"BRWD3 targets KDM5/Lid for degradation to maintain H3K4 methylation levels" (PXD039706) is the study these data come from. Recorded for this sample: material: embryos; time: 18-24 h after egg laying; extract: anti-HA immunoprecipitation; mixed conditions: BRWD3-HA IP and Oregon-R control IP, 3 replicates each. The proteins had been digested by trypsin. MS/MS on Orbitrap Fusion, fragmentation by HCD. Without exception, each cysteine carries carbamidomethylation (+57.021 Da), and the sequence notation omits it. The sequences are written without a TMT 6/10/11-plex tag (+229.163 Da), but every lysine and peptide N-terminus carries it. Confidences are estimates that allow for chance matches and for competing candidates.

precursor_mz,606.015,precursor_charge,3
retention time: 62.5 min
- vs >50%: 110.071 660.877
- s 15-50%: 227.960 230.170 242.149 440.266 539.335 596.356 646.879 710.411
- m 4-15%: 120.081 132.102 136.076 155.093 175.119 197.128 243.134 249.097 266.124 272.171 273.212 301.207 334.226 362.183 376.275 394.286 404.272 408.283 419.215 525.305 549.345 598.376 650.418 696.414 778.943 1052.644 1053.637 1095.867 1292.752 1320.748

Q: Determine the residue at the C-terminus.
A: Residue: leucine or isoleucine (L/I).

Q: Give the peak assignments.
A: 132.102 = y1, 301.207 = b1, 334.226 = b4^2, 440.266 = b6^2, 539.335 = b8^2, 596.356 = b9^2, 1320.748 = b10, 660.877 = b10^2, 710.411 = b11^2, 778.943 = b12^2, 242.149 = y2-18, 243.134 = y2-17, 650.418 = b4-17, 273.212 = a1, 1292.752 = a10, 266.124 = int(HQ), 110.071 = H immonium, 230.170 = intact tag

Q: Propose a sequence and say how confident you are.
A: APIRPDVVNEVHQL - 99%

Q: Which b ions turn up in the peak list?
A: b1, b4, b6, b8, b9, b10, b11 and b12.